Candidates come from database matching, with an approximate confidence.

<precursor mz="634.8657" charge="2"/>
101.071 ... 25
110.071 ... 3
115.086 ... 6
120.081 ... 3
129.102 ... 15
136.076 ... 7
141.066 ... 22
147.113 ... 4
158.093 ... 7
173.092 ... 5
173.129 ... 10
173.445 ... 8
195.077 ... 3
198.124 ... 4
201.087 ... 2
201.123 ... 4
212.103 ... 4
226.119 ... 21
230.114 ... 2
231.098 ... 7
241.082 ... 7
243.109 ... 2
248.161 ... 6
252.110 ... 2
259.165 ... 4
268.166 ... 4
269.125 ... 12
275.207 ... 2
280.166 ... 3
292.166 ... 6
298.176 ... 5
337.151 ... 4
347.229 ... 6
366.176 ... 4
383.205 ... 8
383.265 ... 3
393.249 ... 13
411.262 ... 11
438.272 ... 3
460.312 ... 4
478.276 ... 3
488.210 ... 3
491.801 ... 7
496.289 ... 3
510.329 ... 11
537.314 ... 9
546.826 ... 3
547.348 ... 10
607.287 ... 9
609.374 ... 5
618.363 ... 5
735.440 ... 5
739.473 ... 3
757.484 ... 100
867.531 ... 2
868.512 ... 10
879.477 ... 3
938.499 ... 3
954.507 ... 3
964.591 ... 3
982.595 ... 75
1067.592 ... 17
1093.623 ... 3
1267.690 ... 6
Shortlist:
- GTQPQPLSLVTK [99%]
PTMs: none
Molecular formula: C56H97N15O18
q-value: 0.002
Measured neutral mass: 1267.717 Da
Order not fixed by the main ion series: G1-Q3, P4-Q5, P6-L7
What each peak is: 147.113 (y1 +K) | 248.161 (y2 +T) | 347.229 (y3 +V) | 460.312 (y4 +L) | 547.348 (y5 +S) | 757.484 (y7 +PL) | 982.595 (y9 +PQ) | 491.801 (y9^2) | 129.102 (y1-H2O) | 739.473 (y7-H2O) | 867.531 (y8-H2O) | 868.512 (y8-NH3) | 964.591 (y9-H2O) | 1093.623 (y10-NH3) | 546.826 (y10-H2O^2) | 141.066 (b2-H2O) | 269.125 (b3-H2O) | 366.176 (b4-H2O) | 173.129 (internal-LS-CO) | 198.124 (internal-QP-CO) | 201.123 (internal-LS) | 212.103 (internal-TQ-H2O) | 226.119 (internal-QP) | 230.114 (internal-TQ) | 280.166 (internal-PLS-H2O) | 298.176 (internal-PLS) | 411.262 (internal-PLSL) | 510.329 (internal-PLSLV) | 101.071 (Q immonium)

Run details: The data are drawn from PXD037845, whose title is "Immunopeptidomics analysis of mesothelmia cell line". Species: Homo sapiens. Protease digestion: not performed. MS used: Orbitrap Fusion.